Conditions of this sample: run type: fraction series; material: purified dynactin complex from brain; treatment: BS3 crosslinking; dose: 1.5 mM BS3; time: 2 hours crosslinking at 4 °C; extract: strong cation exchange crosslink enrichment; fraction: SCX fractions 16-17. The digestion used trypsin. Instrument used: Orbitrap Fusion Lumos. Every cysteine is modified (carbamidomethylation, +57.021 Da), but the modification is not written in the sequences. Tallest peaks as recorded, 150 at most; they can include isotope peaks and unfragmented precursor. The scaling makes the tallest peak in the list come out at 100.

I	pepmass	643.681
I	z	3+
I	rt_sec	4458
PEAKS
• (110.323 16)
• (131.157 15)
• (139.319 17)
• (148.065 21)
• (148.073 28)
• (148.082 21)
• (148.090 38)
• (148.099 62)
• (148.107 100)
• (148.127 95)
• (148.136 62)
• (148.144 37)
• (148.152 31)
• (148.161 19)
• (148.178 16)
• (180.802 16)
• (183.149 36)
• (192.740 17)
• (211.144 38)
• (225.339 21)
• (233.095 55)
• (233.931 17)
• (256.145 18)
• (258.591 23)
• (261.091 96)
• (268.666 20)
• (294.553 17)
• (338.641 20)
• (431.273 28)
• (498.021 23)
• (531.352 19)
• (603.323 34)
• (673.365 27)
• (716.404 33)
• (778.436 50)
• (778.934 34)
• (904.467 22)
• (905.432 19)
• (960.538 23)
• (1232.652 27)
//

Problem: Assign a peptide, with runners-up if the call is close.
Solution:
1. MELPIISNAMLIGDQRK (0.99)

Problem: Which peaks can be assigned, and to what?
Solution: 431.273 = y3, 603.323 = y5, 716.404 = y6, 960.538 = y8, 1232.652 = y11, 673.365 = y12^2, 778.436 = y14^2, 261.091 = b2, 233.095 = a2, 778.934 = y14^2 M+1

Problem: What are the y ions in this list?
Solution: y3, y5, y6, y8, y11, y12 and y14.

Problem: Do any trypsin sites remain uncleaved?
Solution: The count is 1, after R16.